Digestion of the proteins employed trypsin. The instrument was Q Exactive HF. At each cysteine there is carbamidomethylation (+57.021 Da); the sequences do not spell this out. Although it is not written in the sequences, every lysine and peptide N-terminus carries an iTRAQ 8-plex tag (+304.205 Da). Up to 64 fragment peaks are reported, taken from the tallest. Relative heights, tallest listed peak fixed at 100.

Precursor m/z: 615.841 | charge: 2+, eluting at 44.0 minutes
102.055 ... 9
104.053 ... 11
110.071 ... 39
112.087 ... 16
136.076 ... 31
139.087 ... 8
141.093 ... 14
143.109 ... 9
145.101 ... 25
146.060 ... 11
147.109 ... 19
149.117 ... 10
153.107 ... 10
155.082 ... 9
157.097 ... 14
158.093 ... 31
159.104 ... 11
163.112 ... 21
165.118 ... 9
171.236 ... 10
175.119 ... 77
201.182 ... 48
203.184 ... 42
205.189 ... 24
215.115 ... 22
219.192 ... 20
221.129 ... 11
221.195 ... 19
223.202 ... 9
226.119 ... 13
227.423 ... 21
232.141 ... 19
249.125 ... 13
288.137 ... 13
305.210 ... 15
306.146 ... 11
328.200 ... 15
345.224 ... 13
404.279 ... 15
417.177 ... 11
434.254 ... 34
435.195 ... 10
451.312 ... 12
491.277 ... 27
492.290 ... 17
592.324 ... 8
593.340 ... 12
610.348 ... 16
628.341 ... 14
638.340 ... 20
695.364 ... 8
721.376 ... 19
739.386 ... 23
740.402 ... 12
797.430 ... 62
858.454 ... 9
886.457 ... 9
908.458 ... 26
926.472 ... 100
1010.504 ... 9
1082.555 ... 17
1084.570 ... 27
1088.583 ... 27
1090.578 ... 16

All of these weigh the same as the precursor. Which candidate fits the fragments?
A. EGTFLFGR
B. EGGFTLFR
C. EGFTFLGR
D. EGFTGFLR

Answer: C
Totals of matched b and y ions: 9 for A, 6 for B, 12 for C and 9 for D.

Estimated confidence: 99%
Fragment annotation:
imm(E) 102.055
imm(R-17) 112.087
y1-17 158.093
y1 175.119
y2-17 215.115
y2 232.141
whole tag 305.210
internal-GFT 306.146
y3-17 328.200
y3 345.224
b1 434.254
b2 491.277
y4 492.290
y5 593.340
a3 610.348
b3 638.340
b4-18 721.376
b4 739.386
y6 740.402
y7 797.430
b5 886.457